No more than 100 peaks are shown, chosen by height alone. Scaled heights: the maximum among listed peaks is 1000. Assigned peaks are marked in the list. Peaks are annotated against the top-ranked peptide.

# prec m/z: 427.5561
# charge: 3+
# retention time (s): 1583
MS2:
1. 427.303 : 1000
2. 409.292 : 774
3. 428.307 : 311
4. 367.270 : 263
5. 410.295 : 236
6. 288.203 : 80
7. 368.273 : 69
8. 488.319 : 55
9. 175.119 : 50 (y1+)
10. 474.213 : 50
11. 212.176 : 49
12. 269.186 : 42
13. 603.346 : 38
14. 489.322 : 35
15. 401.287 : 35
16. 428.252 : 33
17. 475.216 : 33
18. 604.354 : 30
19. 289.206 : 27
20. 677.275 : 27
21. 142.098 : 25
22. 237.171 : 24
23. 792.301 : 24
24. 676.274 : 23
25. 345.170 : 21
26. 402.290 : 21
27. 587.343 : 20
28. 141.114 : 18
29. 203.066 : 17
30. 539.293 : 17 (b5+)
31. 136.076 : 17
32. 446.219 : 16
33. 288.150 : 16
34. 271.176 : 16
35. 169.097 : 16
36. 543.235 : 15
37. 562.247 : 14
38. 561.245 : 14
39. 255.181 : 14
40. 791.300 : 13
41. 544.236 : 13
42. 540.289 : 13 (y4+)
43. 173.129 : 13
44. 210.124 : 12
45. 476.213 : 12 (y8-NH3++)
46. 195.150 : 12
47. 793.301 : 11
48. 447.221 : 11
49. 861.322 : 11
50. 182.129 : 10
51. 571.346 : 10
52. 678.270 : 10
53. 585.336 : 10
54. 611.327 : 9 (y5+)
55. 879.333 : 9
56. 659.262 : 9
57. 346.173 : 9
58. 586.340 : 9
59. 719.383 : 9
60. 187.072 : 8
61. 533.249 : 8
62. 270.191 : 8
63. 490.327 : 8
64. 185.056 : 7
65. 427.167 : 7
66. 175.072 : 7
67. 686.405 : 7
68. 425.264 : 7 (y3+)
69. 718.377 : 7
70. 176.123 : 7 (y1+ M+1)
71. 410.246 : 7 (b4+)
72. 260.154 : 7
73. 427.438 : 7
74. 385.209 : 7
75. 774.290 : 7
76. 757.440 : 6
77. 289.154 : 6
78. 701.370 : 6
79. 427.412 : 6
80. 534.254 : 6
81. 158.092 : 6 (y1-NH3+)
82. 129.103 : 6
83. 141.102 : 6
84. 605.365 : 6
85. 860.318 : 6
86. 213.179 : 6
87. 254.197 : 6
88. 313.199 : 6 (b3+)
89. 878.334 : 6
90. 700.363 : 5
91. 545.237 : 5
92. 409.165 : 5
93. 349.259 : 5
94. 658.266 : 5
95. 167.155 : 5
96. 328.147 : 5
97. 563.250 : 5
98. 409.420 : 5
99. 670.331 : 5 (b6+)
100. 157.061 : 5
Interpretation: GRVPEMADLHR
Certainty: very likely, 85%
Modifications: none | Elemental formula: C53H89N19O16S | Calculated monoisotopic mass: 1279.6455 Da | Precursor mass error: +0.7 ppm | Explained intensity: 3% | Cleavages seen: 7 of 10 | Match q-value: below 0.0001 | Observed mass: 1279.646 Da | Stretches of unproven order: G1-V3, L9-H10

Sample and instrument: organism=Mus musculus. 80S monosomes isolated; proteins extracted in urea buffer, trypsin digested, desalted on tC18 Sep-Pak; nanoLC (Easy-nLC 1200, PepMap C18 trap and 25 cm analytical column) coupled to Orbitrap Fusion Lumos. The sample: material: liver; time: adult; extract: 80S ribosome (monosome) proteins. Digestion of the proteins employed trypsin. Which instrument and fragmentation? Orbitrap Fusion Lumos and HCD.